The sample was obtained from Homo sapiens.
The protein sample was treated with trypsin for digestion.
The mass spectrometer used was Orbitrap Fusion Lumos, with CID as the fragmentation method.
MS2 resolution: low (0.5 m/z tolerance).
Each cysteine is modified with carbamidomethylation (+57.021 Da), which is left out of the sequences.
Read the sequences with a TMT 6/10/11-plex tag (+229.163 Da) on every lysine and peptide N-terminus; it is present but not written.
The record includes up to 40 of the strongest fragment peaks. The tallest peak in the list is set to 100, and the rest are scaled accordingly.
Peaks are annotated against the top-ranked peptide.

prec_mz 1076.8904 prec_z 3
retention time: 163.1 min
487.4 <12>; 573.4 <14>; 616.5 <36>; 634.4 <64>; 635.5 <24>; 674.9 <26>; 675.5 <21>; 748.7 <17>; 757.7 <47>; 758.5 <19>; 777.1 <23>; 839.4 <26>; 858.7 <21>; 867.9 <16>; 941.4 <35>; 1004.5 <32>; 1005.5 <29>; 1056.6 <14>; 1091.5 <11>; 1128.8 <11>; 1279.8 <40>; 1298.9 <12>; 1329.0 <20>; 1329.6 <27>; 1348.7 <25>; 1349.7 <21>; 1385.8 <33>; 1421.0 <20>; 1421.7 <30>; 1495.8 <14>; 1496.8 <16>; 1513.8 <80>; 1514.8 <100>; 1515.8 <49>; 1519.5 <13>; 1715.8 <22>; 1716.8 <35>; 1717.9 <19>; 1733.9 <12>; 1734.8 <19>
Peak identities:
- y5, 573.4
- y10, 1056.6
- y14, 1513.8
- y14^2, 757.7
- y15^2, 839.4
- y16, 1733.9
- y16^2, 867.9
- y17^2, 941.4
- b3, 487.4
- b4, 634.4
- b7, 1004.5
- b8, 1091.5
- b11, 1348.7
- b11^2, 674.9
- b12, 1495.8
- b13^2, 777.1
- b14, 1715.8
- b23^2, 1329.0
- b25^2, 1421.0
- y14-NH3, 1496.8
- y16-NH3, 1716.8
- b14^2 or y16-H2O^2, 858.7
- b4+i, 635.5
- b11+i, 1349.7
- y16-NH3+i, 1717.9
Best candidate: SVAFPCISTGVFGYPCEAAAEIVLATLR
Conf.: 0.90
PTMs: only the fixed ones | Chemical formula: C143[13C]4H231N34[15N]O42S2 | Theoretical neutral mass: 3227.6562 Da | Error: -2.1 ppm | Intensity explained: 59% | Backbone bonds with an ion: 11 of 27 | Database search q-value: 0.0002 | Source protein: ADP-ribose glycohydrolase MACROD1 (MACROD1, Q9BQ69) | Location: 261-288 | Protein's organism: Homo sapiens | Residues whose order the peaks leave open: S1-A3, P5-I7, T9-V11, P15-A18, A19-V23, L24-A25, T26-R28